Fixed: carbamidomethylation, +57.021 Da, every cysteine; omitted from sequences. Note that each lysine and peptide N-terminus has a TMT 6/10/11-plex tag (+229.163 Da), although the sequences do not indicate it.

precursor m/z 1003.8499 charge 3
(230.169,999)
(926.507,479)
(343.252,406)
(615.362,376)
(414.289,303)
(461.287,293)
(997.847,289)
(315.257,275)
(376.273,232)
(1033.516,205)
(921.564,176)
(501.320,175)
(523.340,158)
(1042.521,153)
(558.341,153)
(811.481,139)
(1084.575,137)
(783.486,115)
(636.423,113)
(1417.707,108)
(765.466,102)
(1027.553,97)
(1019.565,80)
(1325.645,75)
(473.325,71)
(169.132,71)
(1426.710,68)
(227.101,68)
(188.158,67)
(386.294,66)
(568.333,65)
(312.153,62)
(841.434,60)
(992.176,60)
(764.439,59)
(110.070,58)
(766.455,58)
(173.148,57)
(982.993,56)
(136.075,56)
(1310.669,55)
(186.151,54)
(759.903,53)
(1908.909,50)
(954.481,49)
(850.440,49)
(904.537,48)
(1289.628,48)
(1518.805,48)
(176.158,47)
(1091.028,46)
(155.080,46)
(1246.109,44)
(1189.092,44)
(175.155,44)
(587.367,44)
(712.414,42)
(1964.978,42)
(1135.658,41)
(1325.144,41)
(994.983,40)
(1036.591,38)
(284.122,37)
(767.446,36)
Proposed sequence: no peptide assigned

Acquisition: Enzymatic digestion was performed using trypsin. The method of fragmentation was HCD.